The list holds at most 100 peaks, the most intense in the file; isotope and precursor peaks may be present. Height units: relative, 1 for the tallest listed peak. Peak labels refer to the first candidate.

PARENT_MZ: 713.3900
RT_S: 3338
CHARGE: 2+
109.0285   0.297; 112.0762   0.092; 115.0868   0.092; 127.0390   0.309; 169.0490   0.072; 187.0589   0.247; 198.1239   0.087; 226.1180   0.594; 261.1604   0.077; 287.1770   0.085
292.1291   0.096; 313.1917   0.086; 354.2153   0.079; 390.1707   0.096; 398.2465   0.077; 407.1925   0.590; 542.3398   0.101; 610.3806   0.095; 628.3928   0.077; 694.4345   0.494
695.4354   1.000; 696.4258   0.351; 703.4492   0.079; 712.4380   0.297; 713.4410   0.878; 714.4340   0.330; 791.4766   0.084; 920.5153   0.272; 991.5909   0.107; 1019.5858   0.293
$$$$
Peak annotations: 226.1180 int. GPA, 292.1291 y2-H2O, 354.2153 b4, 407.1925 y3, 791.4766 b8, 920.5153 b9, 991.5909 a10, 1019.5858 b10
Likeliest peptide: KGPAPLNLEVPQY
ID confidence: highly likely, 85%
PTMs: none
Calculated mass: 1424.7664 Da
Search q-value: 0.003
Source protein: Cytochrome b-c1 complex subunit Rieske, mitochondrial (AFUA_5G10610, Q4WV31)
Location: 275-287
Precursor neutral mass: 1424.765 Da
Residues the ladder does not order: K1-A4, P5-L8, P11-Y13

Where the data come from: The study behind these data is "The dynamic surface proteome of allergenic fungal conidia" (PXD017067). Peptides were generated by digestion with trypsin. The measurements were made on Q Exactive.